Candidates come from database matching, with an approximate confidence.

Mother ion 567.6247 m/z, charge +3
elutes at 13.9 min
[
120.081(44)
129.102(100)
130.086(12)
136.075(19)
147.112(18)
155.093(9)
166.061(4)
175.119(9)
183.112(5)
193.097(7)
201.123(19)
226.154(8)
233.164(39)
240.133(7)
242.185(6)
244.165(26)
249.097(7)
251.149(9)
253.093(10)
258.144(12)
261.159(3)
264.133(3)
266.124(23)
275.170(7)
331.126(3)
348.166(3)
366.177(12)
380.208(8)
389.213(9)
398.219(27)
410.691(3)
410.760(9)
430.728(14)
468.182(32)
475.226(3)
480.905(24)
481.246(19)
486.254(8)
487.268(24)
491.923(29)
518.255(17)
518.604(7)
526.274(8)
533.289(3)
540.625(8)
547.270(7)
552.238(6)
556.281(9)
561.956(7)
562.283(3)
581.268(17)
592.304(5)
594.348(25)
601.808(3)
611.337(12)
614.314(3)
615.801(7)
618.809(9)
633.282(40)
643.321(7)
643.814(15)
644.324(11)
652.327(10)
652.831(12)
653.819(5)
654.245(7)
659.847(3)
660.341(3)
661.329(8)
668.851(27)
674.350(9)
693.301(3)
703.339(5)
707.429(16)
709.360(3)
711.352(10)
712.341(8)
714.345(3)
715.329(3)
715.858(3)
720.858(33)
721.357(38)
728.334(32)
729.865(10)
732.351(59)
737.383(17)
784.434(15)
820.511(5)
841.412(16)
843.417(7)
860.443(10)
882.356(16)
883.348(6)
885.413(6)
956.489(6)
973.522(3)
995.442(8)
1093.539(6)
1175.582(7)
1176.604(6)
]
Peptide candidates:
1. FIHQSDLKVDENQK (prob. 0.99)
Modified residues: none
Monoisotopic mass: 1699.8529 Da
Precursor mass error: -0.4 ppm
Cleavages seen: 12 of 13
Protein: Multidrug resistance-associated protein 1 (ABCC1, P33527)
Protein positions: 1174-1187
Organism: Homo sapiens
Explained peaks: 120.08 = immonium F; 129.10 = y1-H2O; 130.09 = y1-NH3; 147.11 = y1; 233.16 = a2; 258.14 = y2-NH3; 261.16 = b2; 275.17 = y2; 331.13 = int QSD; 380.21 = b3-H2O; 389.21 = y3; 398.22 = b3; 430.73 = y7^2+; 468.18 = int HQSD; 480.91 = y12^3+; 487.27 = y8^2+; 518.26 = y4; 518.60 = y13^3+; 526.27 = b4; 592.30 = b10^2+; 633.28 = y5; 643.32 = y11-H2O^2+; 643.81 = y11-NH3^2+; 652.33 = y11^2+; 652.83 = y11^2+ isotope; 712.34 = y12-NH3^2+; 714.35 = y6-H2O; 715.33 = y6-NH3; 720.86 = y12^2+; 721.36 = y12^2+ isotope; 728.33 = b6; 732.35 = y6; 841.41 = b7; 843.42 = y7-NH3; 860.44 = y7; 973.52 = y8; 1175.58 = y10

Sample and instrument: Taxon: Homo sapiens. Recorded for this sample: material: extracellular vesicles from monocyte-derived macrophages. Proteins were cut into peptides with trypsin. Precursor fragmentation: HCD.